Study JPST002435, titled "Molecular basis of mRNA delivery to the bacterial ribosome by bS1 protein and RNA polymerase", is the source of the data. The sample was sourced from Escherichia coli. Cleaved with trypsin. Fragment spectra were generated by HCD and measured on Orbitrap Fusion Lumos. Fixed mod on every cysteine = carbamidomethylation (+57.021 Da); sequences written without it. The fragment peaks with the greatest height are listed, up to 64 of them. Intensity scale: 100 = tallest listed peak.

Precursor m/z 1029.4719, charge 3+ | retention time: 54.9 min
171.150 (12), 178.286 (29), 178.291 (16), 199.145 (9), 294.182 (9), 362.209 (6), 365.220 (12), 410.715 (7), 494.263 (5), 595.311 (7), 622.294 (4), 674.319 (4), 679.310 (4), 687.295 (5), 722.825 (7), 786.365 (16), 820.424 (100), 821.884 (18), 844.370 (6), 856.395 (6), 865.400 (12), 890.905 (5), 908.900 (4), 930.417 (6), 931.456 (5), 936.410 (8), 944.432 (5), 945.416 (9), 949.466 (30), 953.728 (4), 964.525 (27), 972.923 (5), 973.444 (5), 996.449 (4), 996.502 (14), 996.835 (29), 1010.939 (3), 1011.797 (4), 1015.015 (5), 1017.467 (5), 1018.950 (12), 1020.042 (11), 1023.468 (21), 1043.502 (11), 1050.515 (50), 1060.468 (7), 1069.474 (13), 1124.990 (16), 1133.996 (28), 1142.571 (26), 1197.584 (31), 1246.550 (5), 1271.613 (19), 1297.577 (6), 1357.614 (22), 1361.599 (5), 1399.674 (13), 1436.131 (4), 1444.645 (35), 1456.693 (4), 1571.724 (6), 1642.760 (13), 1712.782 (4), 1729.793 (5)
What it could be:
1. VVYMENGHIVEQGDASCFTEPQTEAFK, very high, 99%
Modifications: only the fixed ones; Precursor mass error: +4.6 ppm; Matched intensity: 79%; Backbone bonds with an ion: 22 of 26; Taxon: Escherichia coli; Observed mass: 3085.394 Da
Matched peaks:
mz,ion
294.182,y2
365.220,y3
494.263,y4
595.311,y5
820.424,y7
410.715,y7++
949.466,y8
1050.515,y9
1197.584,y10
1357.614,y11
679.310,y11++
1444.645,y12
722.825,y12++
844.370,y15++
972.923,y17++
1297.577,y23++
996.449,y26+++
199.145,b2
362.209,b3
622.294,b5
930.417,b8
1043.502,b9
1142.571,b10
1271.613,b11
1399.674,b12
1456.693,b13
1571.724,b14
786.365,b14++
1642.760,b15
821.884,b15++
1729.793,b16
865.400,b16++
945.416,b17++
1018.950,b18++
1069.474,b19++
1133.996,b20++
1246.550,b22++
1361.599,b24++
931.456,y8-H2O
1436.131,y25-NH3++
856.395,b16-H2O++
936.410,b17-H2O++
1060.468,b19-H2O++
1124.990,b20-H2O++
171.150,a2
1023.468,precursor-H2O+++
674.319,PQTEAF internal